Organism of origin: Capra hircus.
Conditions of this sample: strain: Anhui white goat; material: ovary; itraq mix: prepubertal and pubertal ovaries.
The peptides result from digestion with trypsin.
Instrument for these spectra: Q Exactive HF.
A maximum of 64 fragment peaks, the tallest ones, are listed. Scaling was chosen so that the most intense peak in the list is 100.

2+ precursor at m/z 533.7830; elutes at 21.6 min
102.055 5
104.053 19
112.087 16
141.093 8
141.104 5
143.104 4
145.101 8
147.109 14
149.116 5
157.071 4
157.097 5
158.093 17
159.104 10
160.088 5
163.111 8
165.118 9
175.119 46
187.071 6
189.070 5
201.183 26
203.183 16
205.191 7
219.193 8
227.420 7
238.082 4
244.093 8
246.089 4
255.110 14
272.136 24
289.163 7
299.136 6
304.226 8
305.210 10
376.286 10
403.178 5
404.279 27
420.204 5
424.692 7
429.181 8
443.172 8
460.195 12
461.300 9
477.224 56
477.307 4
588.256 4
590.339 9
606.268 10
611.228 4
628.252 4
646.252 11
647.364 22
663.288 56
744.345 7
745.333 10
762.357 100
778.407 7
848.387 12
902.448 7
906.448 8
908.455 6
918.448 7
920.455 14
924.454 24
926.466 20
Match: [+304.2054]-VGEGMNR (confident, 99%)
PTMs: an iTRAQ 8-plex tag on the N-terminus
Precursor error: -2.7 ppm
Bond coverage: 6 of 6
Observed mass: 1065.551 Da
Order not shown by the fragments: none
Fragment ions: {"imm. E": 102.06, "imm. M": 104.05, "imm. R-17": 112.09, "y1-17": 158.09, "y1": 175.12, "GE internal": 187.07, "GM internal": 189.07, "GEG internal": 244.09, "MN internal": 246.09, "y2-17": 272.14, "y2": 289.16, "tag ion": 305.21, "a1": 376.29, "y3-17": 403.18, "b1": 404.28, "y3": 420.20, "y4-17": 460.20, "b2": 461.30, "y4": 477.22, "y5-18": 588.26, "b3": 590.34, "y5": 606.27, "y6-17": 646.25, "b4": 647.36, "y6": 663.29, "b5": 778.41}